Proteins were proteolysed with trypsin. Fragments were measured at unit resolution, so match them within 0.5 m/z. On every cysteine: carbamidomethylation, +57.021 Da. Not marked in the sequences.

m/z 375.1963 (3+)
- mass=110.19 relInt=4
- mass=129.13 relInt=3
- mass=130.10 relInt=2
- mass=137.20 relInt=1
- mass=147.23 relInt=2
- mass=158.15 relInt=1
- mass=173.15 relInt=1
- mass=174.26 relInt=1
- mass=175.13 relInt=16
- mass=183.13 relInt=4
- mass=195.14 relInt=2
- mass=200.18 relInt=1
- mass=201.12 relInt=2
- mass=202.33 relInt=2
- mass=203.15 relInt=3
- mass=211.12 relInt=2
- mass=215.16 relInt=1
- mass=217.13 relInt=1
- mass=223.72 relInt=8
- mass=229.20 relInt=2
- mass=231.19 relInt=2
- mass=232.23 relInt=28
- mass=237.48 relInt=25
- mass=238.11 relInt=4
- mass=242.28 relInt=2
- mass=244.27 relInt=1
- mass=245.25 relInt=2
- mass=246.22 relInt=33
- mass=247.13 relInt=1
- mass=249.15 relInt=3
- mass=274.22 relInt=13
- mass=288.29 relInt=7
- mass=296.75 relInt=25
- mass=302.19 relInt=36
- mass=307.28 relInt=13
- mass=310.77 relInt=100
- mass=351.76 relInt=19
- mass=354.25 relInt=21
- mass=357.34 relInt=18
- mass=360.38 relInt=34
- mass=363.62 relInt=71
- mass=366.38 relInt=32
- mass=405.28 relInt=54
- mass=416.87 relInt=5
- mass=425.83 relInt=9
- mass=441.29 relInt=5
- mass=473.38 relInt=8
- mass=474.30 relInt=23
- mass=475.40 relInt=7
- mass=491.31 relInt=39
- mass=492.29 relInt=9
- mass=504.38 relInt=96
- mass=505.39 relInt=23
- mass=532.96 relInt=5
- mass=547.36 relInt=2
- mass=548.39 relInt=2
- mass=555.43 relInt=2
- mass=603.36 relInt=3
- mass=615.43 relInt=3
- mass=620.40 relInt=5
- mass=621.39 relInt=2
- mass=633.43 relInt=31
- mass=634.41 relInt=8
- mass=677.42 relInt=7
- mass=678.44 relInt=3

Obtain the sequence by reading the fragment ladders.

Precursor record: m/z 375.1963 | charge 3+ | neutral mass 1122.567 Da.

y fragments, read from the C-terminus, starting with one water and one proton (19.018):
y1 175.13: +156.11 = R
y2 274.22: +99.09 = V
y3 405.28: +131.06 = M
y4 504.38: +99.10 = V
y5 633.43: +129.05 = E
MH+ - last y ion: 490.14 = a stretch that the mass alone does not identify

The b series goes from the N-terminus, and its starting value is a proton (1.007):
b? 183.13: +182.12 = a stretch that the mass alone does not identify
b? 354.25: +171.12 = a gap, perhaps G + N
b? 491.31: +137.06 = H
b? 620.40: +129.09 = E

These singly charged ions give only part of the sequence: [182.12][171.12]HEVMVR.

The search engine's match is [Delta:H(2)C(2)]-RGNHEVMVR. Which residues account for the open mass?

182.12 = [Delta:H(2)C(2)]-R (calculated 182.117)
171.12 = GN (calculated 171.064)
Its calculated mass is 1122.572 Da, and the precursor gives 1122.567.

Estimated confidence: very likely
Annotation: immonium H at 110.19; y1 at 175.13; b1 at 183.13; y3 2+ at 203.15; b4 2+ at 246.22; y2 at 274.22; b5 2+ at 310.77; b3 at 354.25; b6 2+ at 360.38; y3 at 405.28; b7 2+ at 425.83; b4-H2O at 473.38; b4-NH3 at 474.30; b4 at 491.31; b4 isotope at 492.29; y4 at 504.38; y4 isotope at 505.39; b5-NH3 at 603.36; y5-H2O at 615.43; b5 at 620.40; b5 isotope at 621.39; y5 at 633.43; y5 isotope at 634.41